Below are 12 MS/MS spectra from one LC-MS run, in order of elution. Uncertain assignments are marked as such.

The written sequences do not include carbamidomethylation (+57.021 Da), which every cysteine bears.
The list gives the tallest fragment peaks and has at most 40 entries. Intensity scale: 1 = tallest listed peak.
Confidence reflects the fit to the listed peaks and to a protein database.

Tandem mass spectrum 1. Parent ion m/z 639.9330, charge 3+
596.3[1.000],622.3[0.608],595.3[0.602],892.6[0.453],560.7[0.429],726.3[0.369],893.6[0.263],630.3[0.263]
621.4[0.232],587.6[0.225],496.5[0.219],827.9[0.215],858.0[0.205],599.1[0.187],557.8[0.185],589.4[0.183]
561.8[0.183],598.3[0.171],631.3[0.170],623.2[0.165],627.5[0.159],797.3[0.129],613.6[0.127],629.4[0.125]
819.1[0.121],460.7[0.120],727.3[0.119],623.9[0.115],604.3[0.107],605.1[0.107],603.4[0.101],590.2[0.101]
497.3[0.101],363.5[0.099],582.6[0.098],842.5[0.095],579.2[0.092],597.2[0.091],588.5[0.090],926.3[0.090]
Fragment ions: 726.3 = y7; 797.3 = y8; 926.3 = y9; 858.0 = y17^2; 460.7 = b9^2; 496.5 = b10^2; 560.7 = b11^2; 827.9 = b17^2; 892.6 = b18^2; 595.3 = b18^3; 819.1 = b17-18^2; 596.3 = b12^2 or y18^3; 727.3 = y7 13C
Top hit: MAADHHAADAEAPAHSAED isolated at M+1
Match probability: 0.99
Lower-ranked matches: none

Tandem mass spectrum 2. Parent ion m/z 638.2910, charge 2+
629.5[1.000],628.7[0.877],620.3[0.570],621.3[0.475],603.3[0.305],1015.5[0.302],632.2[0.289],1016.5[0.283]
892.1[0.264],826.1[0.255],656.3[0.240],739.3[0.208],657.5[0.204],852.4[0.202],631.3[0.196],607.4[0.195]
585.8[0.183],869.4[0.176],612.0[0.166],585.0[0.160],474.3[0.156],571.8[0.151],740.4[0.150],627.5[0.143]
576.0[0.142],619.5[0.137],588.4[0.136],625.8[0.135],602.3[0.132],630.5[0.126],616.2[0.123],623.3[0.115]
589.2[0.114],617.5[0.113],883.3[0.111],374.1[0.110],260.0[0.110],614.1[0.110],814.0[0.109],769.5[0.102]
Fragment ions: 739.3 = y6; 852.4 = y7; 1015.5 = y8; 260.0 = b2; 628.7 = p-18^2
Top hit: MQYLYDEQGK isolated at M+1
Match probability: 0.99
Lower-ranked matches: none

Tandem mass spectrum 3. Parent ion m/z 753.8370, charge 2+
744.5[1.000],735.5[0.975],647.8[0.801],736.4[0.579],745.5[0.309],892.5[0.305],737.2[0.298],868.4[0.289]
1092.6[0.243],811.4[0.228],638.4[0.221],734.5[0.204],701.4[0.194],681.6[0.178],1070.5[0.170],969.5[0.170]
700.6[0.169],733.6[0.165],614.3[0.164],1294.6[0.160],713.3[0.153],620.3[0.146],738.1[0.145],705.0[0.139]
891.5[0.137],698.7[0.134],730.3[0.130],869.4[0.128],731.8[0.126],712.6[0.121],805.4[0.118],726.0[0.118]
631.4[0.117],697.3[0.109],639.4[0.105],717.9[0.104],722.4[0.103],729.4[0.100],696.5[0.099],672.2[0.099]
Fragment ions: 697.3 = y5; 811.4 = y7; 868.4 = y8; 969.5 = y9; 1070.5 = y10; 681.6 = y13^2; 638.4 = b7; 620.3 = b7-18; 744.5 = p-18^2; 639.4 = b7 13C; 869.4 = y8 13C
Top hit: GSYGATTGGGPDYFR isolated at M+1
Match probability: 0.90
Lower-ranked matches: none

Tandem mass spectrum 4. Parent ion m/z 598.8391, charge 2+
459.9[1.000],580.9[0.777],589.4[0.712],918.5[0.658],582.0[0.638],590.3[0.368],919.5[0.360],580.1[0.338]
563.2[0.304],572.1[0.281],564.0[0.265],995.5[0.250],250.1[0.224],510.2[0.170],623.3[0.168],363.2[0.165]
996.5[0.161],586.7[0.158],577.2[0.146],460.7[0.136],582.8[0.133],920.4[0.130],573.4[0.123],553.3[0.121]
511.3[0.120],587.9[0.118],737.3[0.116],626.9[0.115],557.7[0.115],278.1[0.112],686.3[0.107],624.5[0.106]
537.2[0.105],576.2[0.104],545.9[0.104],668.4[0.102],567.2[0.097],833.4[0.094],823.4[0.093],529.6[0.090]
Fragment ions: 363.2 = y3; 510.2 = y4; 623.3 = y5; 995.5 = y9; 573.4 = b6; 686.3 = b7; 833.4 = b8; 668.4 = b7-18; 589.4 = p-18^2; 996.5 = y9 13C
Top hit: TVASTLLFTSR isolated at M+1
Match probability: 0.99
Lower-ranked matches: none

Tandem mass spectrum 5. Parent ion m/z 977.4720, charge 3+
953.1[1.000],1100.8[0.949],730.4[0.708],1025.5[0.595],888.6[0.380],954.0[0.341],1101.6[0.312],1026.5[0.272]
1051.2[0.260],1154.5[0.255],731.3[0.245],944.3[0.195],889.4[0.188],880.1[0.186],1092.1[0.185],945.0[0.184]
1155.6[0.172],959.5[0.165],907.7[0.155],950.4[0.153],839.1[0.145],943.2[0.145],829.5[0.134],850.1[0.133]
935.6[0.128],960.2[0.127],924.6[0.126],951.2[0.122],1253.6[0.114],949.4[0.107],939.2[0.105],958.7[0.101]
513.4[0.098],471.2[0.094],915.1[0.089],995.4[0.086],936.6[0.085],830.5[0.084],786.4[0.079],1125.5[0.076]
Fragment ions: 730.4 = y6; 1025.5 = y9; 513.4 = y9^2; 1154.5 = y10; 1253.6 = y11; 839.1 = b14^2; 888.6 = b15^2; 953.1 = b16^2; 1051.2 = b18^2; 1100.8 = b19^2; 829.5 = y7 or y15^2; 731.3 = y6 13C; 1026.5 = y9 13C; 1155.6 = y10 13C
Top hit: FNQPIFHCNNISGFVEPVVPESQNR isolated at M+1
Match probability: 0.90
Lower-ranked matches: none

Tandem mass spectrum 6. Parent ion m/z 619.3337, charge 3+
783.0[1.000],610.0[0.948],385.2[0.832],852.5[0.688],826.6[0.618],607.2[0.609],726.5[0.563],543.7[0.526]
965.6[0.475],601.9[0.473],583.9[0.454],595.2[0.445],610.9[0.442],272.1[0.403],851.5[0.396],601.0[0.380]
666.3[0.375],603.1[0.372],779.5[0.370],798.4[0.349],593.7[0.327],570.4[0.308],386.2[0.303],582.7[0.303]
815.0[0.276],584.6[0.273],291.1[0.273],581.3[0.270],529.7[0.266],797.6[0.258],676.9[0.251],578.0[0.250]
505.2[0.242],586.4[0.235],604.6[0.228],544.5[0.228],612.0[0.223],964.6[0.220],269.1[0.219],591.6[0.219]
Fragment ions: 291.1 = y3; 666.3 = y6; 779.5 = y7; 798.4 = y15^2; 595.2 = b11^2; 676.9 = b12^2; 726.5 = b13^2; 783.0 = b14^2; 826.6 = b15^2; 529.7 = b10-18^2; 586.4 = b11-18^2
Top hit: IFSSPQESSLLYVISGK isolated at M+1
Match probability: 0.90
Lower-ranked matches: none

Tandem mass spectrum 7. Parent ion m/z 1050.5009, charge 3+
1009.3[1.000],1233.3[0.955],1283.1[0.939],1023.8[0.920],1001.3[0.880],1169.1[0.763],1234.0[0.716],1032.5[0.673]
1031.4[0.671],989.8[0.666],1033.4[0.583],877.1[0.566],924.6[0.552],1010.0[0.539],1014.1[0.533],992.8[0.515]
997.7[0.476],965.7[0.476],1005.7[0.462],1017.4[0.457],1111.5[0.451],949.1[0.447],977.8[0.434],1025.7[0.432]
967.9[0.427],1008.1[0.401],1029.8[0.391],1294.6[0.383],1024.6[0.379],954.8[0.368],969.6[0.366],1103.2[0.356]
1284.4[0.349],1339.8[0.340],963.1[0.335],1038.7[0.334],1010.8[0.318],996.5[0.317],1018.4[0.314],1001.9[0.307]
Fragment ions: 954.8 = y16^2; 1025.7 = y18^2; 1111.5 = y20^2; 1169.1 = y21^2; 1283.1 = y23^2; 1339.8 = y24^2
Top hit: LDELLVEDDGAASYDFAFVDADKPN[Deamidated]YVR isolated at M+1
Match probability: 0.40
Lower-ranked matches: LDELLVEDDGAASYDFAFVDADKPNYVR isolated at M+2, probability 0.05; something else, probability 0.55
The 1 Da shift has two readings: isotope or deamidation.

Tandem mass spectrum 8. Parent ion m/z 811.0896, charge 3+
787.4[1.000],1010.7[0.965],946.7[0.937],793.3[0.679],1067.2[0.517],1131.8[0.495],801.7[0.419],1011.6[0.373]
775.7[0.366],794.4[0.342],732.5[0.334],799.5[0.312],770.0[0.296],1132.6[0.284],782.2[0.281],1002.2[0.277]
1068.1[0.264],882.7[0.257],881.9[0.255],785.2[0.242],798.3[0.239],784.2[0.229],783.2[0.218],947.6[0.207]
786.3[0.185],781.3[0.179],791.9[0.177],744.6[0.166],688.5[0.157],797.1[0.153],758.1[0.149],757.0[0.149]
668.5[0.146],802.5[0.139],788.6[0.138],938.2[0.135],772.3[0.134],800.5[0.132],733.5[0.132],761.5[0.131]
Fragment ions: 688.5 = y5; 801.7 = y6; 732.5 = y12^2; 782.2 = y13^2; 881.9 = y15^2; 946.7 = y16^2; 1010.7 = y17^2; 1067.2 = y18^2; 1131.8 = y19^2; 787.4 = y20^3; 668.5 = b6; 757.0 = b14-18^2
Top hit: APELQEEAVYGLTEVLRDEIR isolated at M+1
Match probability: 0.99
Lower-ranked matches: none

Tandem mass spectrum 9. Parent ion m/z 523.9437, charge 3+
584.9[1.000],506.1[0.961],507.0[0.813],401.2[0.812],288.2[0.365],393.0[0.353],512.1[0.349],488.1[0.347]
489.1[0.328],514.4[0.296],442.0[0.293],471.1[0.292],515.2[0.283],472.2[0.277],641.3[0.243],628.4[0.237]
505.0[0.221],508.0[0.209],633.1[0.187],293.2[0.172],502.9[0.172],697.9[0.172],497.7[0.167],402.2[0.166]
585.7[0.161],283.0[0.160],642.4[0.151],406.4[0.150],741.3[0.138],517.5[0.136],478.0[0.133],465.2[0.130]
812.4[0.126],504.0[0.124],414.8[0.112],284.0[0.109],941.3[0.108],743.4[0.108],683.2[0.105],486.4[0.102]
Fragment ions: 288.2 = y2; 401.2 = y3; 514.4 = y4; 628.4 = y5; 414.8 = y7^2; 488.1 = y8^2; 683.2 = y11^2; 465.2 = b4; 741.3 = b6; 812.4 = b7; 941.3 = b8; 471.1 = b8^2; 584.9 = b10^2; 641.3 = b11^2; 697.9 = b12^2; 402.2 = y3 13C
Top hit: GFIM[Oxidation]EFAENLILR isolated at M+1
Match probability: 0.99
Lower-ranked matches: none

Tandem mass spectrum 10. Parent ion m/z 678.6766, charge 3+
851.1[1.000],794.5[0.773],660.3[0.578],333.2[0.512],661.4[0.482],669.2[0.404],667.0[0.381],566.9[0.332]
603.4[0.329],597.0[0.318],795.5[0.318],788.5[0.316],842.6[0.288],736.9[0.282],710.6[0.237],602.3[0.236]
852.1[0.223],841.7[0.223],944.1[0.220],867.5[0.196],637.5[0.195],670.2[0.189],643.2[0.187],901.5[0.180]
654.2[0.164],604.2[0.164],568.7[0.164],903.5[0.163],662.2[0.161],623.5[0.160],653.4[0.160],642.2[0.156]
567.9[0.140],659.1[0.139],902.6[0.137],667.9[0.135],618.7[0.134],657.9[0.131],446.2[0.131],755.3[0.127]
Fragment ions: 333.2 = y3; 446.2 = y4; 788.5 = y7; 901.5 = y8; 867.5 = y16^2; 566.9 = b11^2; 623.5 = b12^2; 794.5 = b15^2; 851.1 = b16^2
Top hit: EVAGDM[Oxidation]ITEAVLDQVLGEK isolated at M+1
Match probability: 0.90
Lower-ranked matches: none

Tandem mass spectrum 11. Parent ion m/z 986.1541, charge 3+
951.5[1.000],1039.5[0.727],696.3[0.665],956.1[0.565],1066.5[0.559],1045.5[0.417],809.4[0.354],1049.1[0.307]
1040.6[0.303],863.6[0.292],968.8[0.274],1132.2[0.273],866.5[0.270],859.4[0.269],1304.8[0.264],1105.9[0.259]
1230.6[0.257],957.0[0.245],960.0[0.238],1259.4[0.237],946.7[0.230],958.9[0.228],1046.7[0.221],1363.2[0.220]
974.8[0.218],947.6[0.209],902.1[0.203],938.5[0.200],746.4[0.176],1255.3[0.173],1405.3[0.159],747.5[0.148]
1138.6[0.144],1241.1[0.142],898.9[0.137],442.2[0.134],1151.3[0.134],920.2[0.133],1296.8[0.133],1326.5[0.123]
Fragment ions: 746.4 = y8; 859.4 = y9; 1045.5 = y10; 1230.6 = y12; 863.6 = b15^2; 956.1 = b17^2; 1049.1 = b18^2; 1105.9 = b19^2; 1255.3 = b22^2; 1304.8 = b23^2; 1405.3 = b26^2; 1046.7 = y20-18^2
Top hit: IMQQTDEDHTLTQLANAWLDIAVGGSK isolated at M+1
Match probability: 0.90
Lower-ranked matches: none

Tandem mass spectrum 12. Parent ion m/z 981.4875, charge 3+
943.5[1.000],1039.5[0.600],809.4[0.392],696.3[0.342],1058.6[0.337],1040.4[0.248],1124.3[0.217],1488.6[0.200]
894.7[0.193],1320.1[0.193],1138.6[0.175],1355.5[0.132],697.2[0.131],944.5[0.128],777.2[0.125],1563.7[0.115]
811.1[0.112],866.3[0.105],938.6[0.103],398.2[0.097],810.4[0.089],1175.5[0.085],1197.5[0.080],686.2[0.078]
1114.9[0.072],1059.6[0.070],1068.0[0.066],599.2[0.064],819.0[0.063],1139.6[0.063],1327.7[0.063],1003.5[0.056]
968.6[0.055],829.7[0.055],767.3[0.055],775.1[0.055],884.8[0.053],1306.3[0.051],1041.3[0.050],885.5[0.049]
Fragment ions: 599.2 = y5; 696.3 = y6; 809.4 = y7; 938.6 = y8; 1039.5 = y9; 1138.6 = y10; 777.2 = y14^2; 894.7 = y16^2; 767.3 = b8; 866.3 = b9; 1488.6 = b14; 1003.5 = b19^2; 1124.3 = b21^2; 1355.5 = b25^2; 885.5 = y16-18^2; 686.2 = b13-18^2; 943.5 = b18-18^2; 1058.6 = b20-18^2; 1114.9 = b21-18^2; 1320.1 = b24^2 or y24-18^2; 697.2 = y6 13C; 810.4 = y7 13C; 1040.4 = y9 13C; 1139.6 = y10 13C
Top hit: GLN[Deamidated]GVPDIVECSFVQSTVTELPFFASK
Match probability: 0.80
Lower-ranked matches: something else, probability 0.20

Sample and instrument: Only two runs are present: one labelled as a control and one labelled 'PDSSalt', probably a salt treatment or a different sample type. Proteolysis: trypsin. Fragmentation used: CID. Fragment tolerance: 0.5 m/z.